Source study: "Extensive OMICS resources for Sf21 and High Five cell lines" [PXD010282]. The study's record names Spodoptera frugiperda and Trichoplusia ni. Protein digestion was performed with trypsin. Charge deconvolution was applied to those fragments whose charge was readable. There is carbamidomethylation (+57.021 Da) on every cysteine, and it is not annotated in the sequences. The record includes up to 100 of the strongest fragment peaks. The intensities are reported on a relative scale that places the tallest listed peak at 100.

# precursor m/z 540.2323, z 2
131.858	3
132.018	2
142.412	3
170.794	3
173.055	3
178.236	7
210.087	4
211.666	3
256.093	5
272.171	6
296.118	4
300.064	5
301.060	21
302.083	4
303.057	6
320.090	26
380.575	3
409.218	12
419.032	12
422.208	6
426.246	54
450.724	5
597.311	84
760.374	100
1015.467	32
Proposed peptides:
* DGM(ox)YGNPGPR [almost certain]
Formula: C44H66N14O16S | Error: -0.1 ppm | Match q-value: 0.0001 | Protein: Collagen alpha-1(IV) chain (LOC113501210, A0A7E5WBL6) | Location: 396-405 | Organism: Trichoplusia ni | Residues the ladder does not order: D1-G2, G5-N6, P7-G8, P9-R10
Explained peaks: 173.055 is b2, 256.093 is b3-CH4SO, 272.171 is y2, 302.083 is b3-H2O, 320.090 is b3, 409.218 is y4-NH3, 426.246 is y4, 597.311 is y6, 760.374 is y7